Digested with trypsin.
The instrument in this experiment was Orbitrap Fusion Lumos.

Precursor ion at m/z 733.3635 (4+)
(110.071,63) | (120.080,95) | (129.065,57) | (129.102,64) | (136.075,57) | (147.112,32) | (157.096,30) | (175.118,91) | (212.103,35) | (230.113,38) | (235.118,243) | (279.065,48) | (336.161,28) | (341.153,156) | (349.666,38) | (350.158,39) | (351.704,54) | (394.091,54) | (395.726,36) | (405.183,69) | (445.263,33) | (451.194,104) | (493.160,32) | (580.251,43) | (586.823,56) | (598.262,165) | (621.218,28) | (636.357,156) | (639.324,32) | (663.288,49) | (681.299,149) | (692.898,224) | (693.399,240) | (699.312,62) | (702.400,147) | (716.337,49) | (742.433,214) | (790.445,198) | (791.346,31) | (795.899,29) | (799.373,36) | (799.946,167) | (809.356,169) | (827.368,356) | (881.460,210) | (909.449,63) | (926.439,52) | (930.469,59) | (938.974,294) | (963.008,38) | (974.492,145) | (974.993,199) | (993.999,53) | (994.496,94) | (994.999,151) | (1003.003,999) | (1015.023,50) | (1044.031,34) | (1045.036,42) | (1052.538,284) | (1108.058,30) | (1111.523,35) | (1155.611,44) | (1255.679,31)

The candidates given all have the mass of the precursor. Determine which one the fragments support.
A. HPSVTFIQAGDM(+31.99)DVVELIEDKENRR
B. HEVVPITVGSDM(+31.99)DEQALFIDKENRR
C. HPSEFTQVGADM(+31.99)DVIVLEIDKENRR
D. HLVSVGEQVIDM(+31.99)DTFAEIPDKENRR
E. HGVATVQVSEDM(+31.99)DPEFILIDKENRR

Result: C, HPSEFTQVGADM(+31.99)DVIVLEIDKENRR. Ion matches (b and y): 6 for A, 4 for B, 21 for C, 5 for D and 4 for E.

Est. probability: 90%
Annotated peaks: 175.12 = y1, 445.26 = y3, 702.40 = y5, 351.70 = y5 2+, 586.82 = y9 2+, 636.36 = y10 2+, 692.90 = y11 2+, 742.43 = y12 2+, 799.95 = y13 2+, 881.46 = y14 2+, 938.97 = y15 2+, 974.49 = y16 2+, 1003.00 = y17 2+, 1052.54 = y18 2+, 235.12 = b2, 451.19 = b4, 598.26 = b5, 699.31 = b6, 350.16 = b6 2+, 827.37 = b7, 926.44 = b8, 1155.61 = y9-NH3, 930.47 = y15-NH3 2+, 994.00 = y17-H2O 2+, 994.50 = y17-NH3 2+, 1044.03 = y18-NH3 2+, 1108.06 = y19-NH3 2+, 580.25 = b5-H2O, 681.30 = b6-H2O, 341.15 = b6-H2O 2+, 809.36 = b7-H2O, 405.18 = b7-H2O 2+, 799.37 = a7, 129.07 = internal-GA, 129.10 = internal-VG-CO, 157.10 = internal-VG, 212.10 = internal-TQ-H2O, 230.11 = internal-TQ, 279.07 = internal-DM(+31.99), 394.09 = internal-DM(+31.99)D, 493.16 = internal-DM(+31.99)DV, 110.07 = H immonium, 120.08 = F immonium, 693.40 = y11 2+ isotope, 974.99 = y16 2+ isotope, 995.00 = y17-NH3 2+ isotope